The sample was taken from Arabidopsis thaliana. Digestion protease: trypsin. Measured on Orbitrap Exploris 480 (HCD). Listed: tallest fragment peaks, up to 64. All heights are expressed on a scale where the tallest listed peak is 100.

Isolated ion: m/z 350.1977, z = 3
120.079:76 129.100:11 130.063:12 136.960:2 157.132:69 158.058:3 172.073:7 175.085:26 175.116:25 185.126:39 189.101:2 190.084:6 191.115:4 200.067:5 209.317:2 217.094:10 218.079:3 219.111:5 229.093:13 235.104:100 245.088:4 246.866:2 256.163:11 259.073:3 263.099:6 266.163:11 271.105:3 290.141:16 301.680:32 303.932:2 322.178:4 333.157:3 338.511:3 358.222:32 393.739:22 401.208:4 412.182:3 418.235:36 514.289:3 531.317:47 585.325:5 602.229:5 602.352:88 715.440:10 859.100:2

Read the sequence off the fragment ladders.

A neutral mass of 1047.571 Da follows from the precursor at m/z 350.1977 with charge 3+.

y ions in order from the C-terminus, measured from water plus a proton (19.018):
y1 175.116: +156.098 = R
y2 290.141: +115.025 = D
y3 418.235: +128.094 = K
y4 531.317: +113.082 = L/I
y5 602.352: +71.035 = A
y6 715.440: +113.088 = L/I
Whole peptide (MH+) minus the last y ion: 333.14 = a gap consistent with F + W

That gives (333.14 Da)LALKDR; these steps do not settle the rest. Any L could be I.

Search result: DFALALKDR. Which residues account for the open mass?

The gap of 333.14 is DFA, calculated 333.132.
Calculated mass 1047.571 Da; observed 1047.571 Da.

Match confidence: 99%
Assigned peaks: 120.079 -> immonium F; 157.132 -> internal AL-CO; 175.116 -> y1; 185.126 -> internal AL; 191.115 -> internal FA-CO; 219.111 -> internal FA; 235.104 -> a2; 245.088 -> b2-H2O; 256.163 -> internal ALA; 263.099 -> b2; 266.163 -> y4++; 290.141 -> y2; 301.680 -> y5++; 358.222 -> y6++; 393.739 -> y7++; 401.208 -> y3-NH3; 418.235 -> y3; 514.289 -> y4-NH3; 531.317 -> y4; 585.325 -> y5-NH3; 602.352 -> y5; 715.440 -> y6